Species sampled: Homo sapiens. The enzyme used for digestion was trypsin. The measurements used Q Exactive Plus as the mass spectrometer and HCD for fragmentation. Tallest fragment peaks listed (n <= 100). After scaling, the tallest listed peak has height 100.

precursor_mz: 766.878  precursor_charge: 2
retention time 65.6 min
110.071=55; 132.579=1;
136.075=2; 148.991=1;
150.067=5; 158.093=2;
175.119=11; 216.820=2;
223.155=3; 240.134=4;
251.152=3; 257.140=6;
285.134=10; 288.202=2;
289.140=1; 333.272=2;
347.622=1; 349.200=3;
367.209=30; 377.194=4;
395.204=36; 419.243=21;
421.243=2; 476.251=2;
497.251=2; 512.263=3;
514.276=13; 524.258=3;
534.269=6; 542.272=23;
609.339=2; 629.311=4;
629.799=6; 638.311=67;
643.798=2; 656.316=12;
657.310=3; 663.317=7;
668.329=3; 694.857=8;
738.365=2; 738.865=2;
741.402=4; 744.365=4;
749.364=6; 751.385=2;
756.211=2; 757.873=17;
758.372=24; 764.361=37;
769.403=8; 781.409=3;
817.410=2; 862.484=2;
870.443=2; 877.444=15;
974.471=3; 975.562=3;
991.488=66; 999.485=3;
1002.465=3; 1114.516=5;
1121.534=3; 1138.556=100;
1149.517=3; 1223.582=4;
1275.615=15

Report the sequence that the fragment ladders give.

From precursor m/z 766.878 and charge 2+, the neutral mass comes to 1531.741 Da.

Take water plus a proton (19.018) as the start and read the y series from the C-terminus:
y1 175.119: +156.101 = R
y2 288.202: +113.083 = L/I
y3 419.243: +131.041 = M
y4 534.269: +115.026 = D
y5 663.317: +129.048 = E
y6 764.361: +101.044 = T
y7 877.444: +113.083 = L/I
y8 991.488: +114.044 = N
y9 1138.556: +147.068 = F
y10 1275.615: +137.059 = H
MH+ - last y ion: 257.13 = possibly A + W, or E + K, or R + T (order not shown)

b ions: N-terminus first, starting mass one proton (1.007):
b? 395.204: +394.197 = an unread stretch
b? 542.272: +147.068 = F
b? 656.316: +114.044 = N
b? 769.403: +113.087 = L/I
b? 870.443: +101.040 = T
b? 999.485: +129.042 = E
b? 1114.516: +115.031 = D
The gap from the last b ion to the whole peptide (MH+, less water) is 400.22, which corresponds to an unread stretch

These singly charged ions give only part of the sequence: {257.13}HFNLTEDMLR. L = Leu or Ile.

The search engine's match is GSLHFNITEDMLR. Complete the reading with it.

- GSL: calculated 257.138, observed 257.13
Its calculated mass is 1531.745 Da, and the precursor gives 1531.741.

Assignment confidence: 99%
Ion assignments:
* 110.071 = imm(H)
* 158.093 = y1-NH3+
* 175.119 = y1+
* 223.155 = LH-CO internal
* 240.134 = b3-H2O+
* 251.152 = LH internal
* 257.140 = HF-CO internal
* 285.134 = HF internal
* 288.202 = y2+
* 367.209 = a4+
* 377.194 = b4-H2O+
* 395.204 = b4+
* 419.243 = y3+
* 476.251 = FNIT internal
* 512.263 = LHFN internal
* 514.276 = a5+
* 524.258 = b5-H2O+
* 534.269 = y4+
* 542.272 = b5+
* 629.311 = y10-H2O++
* 629.799 = y10-NH3++
* 638.311 = y10++
* 656.316 = b6+
* 663.317 = y5+
* 694.857 = y11++
* 738.365 = y12++
* 738.865 = y12++ iso1
* 741.402 = a7+
* 751.385 = b7-H2O+
* 757.873 = prec-H2O++
* 758.372 = prec-NH3++
* 764.361 = y6+
* 769.403 = b7+
* 870.443 = b8+
* 877.444 = y7+
* 991.488 = y8+
* 999.485 = b9+
* 1114.516 = b10+
* 1121.534 = y9-NH3+
* 1138.556 = y9+
* 1275.615 = y10+